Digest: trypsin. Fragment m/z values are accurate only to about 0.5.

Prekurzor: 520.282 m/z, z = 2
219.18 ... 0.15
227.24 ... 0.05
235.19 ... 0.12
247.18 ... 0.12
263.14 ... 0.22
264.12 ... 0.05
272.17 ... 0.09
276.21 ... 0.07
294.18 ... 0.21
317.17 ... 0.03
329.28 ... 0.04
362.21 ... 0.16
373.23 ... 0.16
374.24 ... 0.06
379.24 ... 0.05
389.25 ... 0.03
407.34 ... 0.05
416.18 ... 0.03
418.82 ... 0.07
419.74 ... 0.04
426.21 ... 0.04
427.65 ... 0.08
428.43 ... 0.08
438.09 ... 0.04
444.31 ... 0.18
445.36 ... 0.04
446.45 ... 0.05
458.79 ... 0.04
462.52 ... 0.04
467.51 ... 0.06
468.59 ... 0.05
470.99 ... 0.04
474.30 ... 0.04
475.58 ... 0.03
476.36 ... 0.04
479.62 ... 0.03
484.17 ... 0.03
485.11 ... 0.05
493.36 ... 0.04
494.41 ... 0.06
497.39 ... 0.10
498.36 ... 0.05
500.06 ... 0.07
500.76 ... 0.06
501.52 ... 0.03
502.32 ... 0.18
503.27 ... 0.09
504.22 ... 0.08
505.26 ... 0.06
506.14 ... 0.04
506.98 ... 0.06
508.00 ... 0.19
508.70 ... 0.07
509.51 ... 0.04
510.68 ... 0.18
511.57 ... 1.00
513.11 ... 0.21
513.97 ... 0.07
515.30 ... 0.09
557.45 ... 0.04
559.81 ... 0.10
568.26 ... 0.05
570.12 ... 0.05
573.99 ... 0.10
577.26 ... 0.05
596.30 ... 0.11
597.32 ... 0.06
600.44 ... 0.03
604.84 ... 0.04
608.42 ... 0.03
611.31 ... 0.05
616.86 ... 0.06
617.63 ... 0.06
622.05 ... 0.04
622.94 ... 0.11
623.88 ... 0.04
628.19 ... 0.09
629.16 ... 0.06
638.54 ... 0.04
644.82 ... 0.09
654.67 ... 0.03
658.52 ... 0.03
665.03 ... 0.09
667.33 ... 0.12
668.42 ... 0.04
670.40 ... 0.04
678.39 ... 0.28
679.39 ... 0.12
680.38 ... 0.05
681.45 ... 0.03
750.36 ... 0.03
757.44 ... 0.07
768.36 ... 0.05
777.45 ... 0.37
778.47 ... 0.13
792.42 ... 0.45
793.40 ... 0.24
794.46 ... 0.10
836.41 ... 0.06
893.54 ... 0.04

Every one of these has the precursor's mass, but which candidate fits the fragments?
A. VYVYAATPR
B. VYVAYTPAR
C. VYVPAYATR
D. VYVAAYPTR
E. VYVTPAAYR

Pick A, VYVYAATPR. Match counts for b and y ions: 13 for A, 9 for B, 9 for C, 10 for D and 8 for E.

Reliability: 99%
Annotated peaks:
511.57 → parent-H2O^2
777.45 → y7
678.39 → y6
263.14 → b2
444.31 → y4
362.21 → b3
373.23 → y3
778.47 → y7 13C
679.39 → y6 13C
235.19 → a2
667.33 → b6
596.30 → b5
515.30 → y5
272.17 → y2
597.32 → b5 13C
374.24 → y3 13C
768.36 → b7
445.36 → y4 13C
668.42 → b6 13C
426.21 → y4-H2O
750.36 → b7-H2O